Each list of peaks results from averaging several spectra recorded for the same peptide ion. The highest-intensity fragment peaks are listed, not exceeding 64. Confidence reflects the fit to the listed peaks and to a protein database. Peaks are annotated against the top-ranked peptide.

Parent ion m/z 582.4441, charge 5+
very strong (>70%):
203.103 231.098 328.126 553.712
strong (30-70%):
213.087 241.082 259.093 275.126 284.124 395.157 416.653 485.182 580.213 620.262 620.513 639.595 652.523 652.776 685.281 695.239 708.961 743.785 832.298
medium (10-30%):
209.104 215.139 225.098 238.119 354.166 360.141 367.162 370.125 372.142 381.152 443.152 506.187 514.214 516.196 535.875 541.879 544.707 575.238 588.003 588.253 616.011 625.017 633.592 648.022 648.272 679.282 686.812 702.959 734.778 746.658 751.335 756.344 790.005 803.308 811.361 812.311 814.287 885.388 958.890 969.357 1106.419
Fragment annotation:
328.13	y3
443.15	y4
580.21	y5
695.24	y6
832.30	y7
416.65	y7(2+)
969.36	y8
485.18	y8(2+)
1106.42	y9
553.71	y9(2+)
743.79	y13(2+)
812.31	y14(2+)
541.88	y14(3+)
958.89	y17(2+)
639.60	y17(3+)
685.28	y18(3+)
708.96	y19(3+)
746.66	y20(3+)
284.12	b3
814.29	y7-18
544.71	y9-18(2+)
734.78	y13-18(2+)
803.31	y14-18(2+)
395.16	b4-18
203.10	int TE-28
209.10	int AH
213.09	int TE-18
231.10	int TE
241.08	int EE-18
259.09	int EE
275.13	int HH
360.14	int TEE
381.15	int GAHD
ID: E(pyro)ATEEELAHGHVHGAHDHHHDHDHDG
Confidence: high, 99%
Mods: cyclisation to pyroglutamate on E1
Molecular formula: C120H162N44O43
Calculated monoisotopic mass: 2907.1842 Da
Cleavages seen: 14 of 25
From protein: FKBP-type peptidyl-prolyl cis-trans isomerase SlyD (slyD, P0A9K9)
Protein positions: 141-166
Organism: Escherichia coli

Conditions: The specimen is from Escherichia coli. Fragmentation method: HCD.